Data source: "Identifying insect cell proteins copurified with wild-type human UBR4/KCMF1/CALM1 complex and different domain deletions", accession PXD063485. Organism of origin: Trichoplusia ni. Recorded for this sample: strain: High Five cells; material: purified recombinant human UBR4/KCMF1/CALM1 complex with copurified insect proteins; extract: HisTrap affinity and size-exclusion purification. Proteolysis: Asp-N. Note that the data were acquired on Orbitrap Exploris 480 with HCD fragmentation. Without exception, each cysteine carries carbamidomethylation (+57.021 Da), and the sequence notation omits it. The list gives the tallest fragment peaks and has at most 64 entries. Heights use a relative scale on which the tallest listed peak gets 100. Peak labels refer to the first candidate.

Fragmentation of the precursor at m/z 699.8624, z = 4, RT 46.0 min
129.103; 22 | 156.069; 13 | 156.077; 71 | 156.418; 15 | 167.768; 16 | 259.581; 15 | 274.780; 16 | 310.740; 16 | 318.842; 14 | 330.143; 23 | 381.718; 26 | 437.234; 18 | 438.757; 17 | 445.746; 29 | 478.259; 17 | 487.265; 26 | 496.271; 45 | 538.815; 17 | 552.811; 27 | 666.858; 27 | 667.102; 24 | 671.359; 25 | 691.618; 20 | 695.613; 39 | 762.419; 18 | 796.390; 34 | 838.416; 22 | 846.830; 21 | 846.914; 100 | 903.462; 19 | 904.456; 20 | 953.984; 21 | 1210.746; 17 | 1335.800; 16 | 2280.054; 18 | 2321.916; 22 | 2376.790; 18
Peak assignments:
ion	m/z
y1 +H	156.077
y3 +SS	330.143
y14(2+)	796.390
y15(2+) +T	846.914
y16(2+) +I	903.462
y17(2+) +T	953.984
b6	762.419
b6(2+)	381.718
b7(2+) +Q	445.746
b8(2+) +T	496.271
b9(2+) +I	552.811
b7-NH3(2+)	437.234
b8-H2O(2+)	487.265
precursor-NH3(4+)	695.613
Ranking:
* DKRFSKQTITSETIERKSVMTSSH	90%
Elemental formula: C117H198N36O41S; Share of listed intensity explained: 54%; Bonds covered: 7 of 23; Protein: Talin-1 isoform X1 (LOC113499982, A0A7E5W6Y1); Protein positions: 3558-3581; Taxon: Trichoplusia ni; Observed mass: 2795.420 Da; Termini: one end was not made by the enzyme